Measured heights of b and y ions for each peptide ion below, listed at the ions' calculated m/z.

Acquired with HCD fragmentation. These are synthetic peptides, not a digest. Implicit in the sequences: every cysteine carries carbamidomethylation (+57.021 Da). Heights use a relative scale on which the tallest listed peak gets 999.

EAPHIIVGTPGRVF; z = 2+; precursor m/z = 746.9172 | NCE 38
166.0863 120 y1
201.0870 70 b2
265.1547 50 y2
298.1397 80 b3
421.2558 20 y3
435.1987 410 b4
478.2773 20 y4
548.2827 180 b5
575.3300 240 y5
598.3510 80 y11(2+)
614.8435 40 b12(2+)
646.8773 30 y12(2+)
661.3668 60 b6
676.3777 60 y6
682.3959 10 y13(2+)
733.3992 519 y7
760.4352 20 b7
832.4676 599 y8
945.5516 999 y9
1058.6357 519 y10
1195.6946 110 y11
1292.7473 20 y12

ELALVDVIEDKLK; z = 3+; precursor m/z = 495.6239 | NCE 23
147.1128 10 y1
243.1339 40 b2
314.1711 20 b3
373.2263 30 y6(2+)
388.2918 10 y3
422.7606 50 y7(2+)
427.2551 10 b4
480.2740 330 y8(2+)
503.3188 20 y4
529.8082 999 y9(2+)
586.3503 440 y10(2+)
621.8688 629 y11(2+)
632.3614 50 y5
678.4109 20 y12(2+)
745.4454 40 y6
844.5139 10 y7
959.5408 20 y8

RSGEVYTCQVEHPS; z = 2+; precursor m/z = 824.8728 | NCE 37
203.1026 999 y2
340.1616 220 y3
397.1956 160 b7(2+)
430.2045 130 b4
477.2109 90 b8(2+)
529.2729 180 b5
541.2402 70 b9(2+)
692.3362 310 b6
793.3839 240 b7
953.4146 230 b8
1081.4731 519 b9
1180.5415 210 b10
1309.5841 869 b11
1446.6431 170 b12

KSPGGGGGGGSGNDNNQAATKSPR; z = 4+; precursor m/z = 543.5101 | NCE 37
157.0972 50 b3(2+)
175.1190 120 y1
216.1343 190 b2
242.6293 80 b6(2+)
244.1530 50 y4(2+)
271.1401 160 b7(2+)
272.1717 500 y2
294.6768 90 y5(2+)
299.6508 240 b8(2+)
328.1616 140 b9(2+)
330.1954 160 y6(2+)
356.6723 50 b10(2+)
359.2037 999 y3
365.7140 160 y7(2+)
370.2085 20 b4
400.1883 80 b11(2+)
427.2299 50 b5
428.6990 20 b12(2+)
429.7432 140 y8(2+)
439.2165 30 y12(3+)
484.2514 140 b6
486.7647 310 y9(2+)
487.2987 260 y4
541.2729 210 b7
543.7861 579 y10(2+)
588.3464 699 y5
598.2944 310 b8
601.2996 500 y11(2+)
620.2844 30 y21(3+)
655.3158 230 b9
658.3211 330 y12(2+)
659.3835 929 y6
666.3071 30 b23(3+)
686.8318 440 y13(2+)
712.3373 400 b10
730.4206 899 y7
758.8586 60 y15(2+)
787.3693 30 y16(2+)
799.3693 100 b11
856.3907 70 b12
858.4792 260 y8
972.5221 160 y9
1086.5651 40 y10
1201.5920 30 y11